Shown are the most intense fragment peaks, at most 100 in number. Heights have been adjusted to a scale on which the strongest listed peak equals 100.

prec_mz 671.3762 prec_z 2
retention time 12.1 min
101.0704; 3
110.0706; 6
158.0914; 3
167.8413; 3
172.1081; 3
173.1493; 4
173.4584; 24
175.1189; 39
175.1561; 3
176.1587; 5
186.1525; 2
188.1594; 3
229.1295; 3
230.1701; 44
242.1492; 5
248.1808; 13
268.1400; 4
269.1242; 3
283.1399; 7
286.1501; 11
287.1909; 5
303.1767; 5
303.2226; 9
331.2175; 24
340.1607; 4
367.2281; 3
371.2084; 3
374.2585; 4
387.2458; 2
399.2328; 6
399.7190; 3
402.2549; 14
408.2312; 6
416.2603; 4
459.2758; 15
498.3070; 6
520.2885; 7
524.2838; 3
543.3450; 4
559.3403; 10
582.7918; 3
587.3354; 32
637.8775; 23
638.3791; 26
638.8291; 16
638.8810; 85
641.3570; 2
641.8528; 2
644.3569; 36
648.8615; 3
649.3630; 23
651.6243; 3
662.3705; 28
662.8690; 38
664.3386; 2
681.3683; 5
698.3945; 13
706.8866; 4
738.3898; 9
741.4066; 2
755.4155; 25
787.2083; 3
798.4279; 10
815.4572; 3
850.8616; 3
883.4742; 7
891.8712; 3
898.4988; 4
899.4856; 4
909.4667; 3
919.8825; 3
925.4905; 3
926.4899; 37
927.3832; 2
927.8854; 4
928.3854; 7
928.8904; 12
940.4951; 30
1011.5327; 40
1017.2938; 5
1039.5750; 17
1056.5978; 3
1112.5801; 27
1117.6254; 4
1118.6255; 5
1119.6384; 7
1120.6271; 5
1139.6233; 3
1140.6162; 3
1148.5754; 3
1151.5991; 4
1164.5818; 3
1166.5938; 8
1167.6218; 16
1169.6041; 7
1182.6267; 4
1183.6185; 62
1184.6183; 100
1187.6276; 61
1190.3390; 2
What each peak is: imm Q (101.0704); y1-17 (158.0914); y1 (175.1189); cleaved tag (230.1701); internal QGP (283.1399); y2-17 (286.1501); y2 (303.1767); a1 (303.2226); b1 (331.2175); internal GQGP (340.1607); a2 (374.2585); y3-17 (399.2328); b2 (402.2549); y3 (416.2603); b3 (459.2758); internal PGQLQ (524.2838); a4 (559.3403); b4 (587.3354); b5 (644.3569); precursor-18(2+) (662.3705); precursor-18(2+) iso1 (662.8690); y6-17 (681.3683); y6 (698.3945); y7-17 (738.3898); b6 (741.4066); y7 (755.4155); b7 (798.4279); y8 (883.4742); a8 (898.4988); b8-17 (909.4667); b8 (926.4899); y9 (940.4951); y10 (1011.5327); b9 (1039.5750); b10 (1167.6218)
Plausible peptides:
1) (tmt)-TAGQGPGQLQR | secure
Chemical formula: C53[13C]4H97N18[15N]O18; Calculated mass: 1340.7364 Da; Matched intensity: 45%; Protein's organism: Homo sapiens; Order taken from the database: none

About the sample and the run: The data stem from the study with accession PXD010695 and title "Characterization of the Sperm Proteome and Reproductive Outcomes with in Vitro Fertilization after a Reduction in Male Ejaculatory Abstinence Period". Sample: Homo sapiens. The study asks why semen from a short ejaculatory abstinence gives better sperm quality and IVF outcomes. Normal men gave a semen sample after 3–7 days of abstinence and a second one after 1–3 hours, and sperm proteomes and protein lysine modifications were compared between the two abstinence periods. Sample details: material: sperm from semen; clinical group: normal. Protease for the digest: trypsin. Run on Orbitrap Fusion, fragmented with HCD.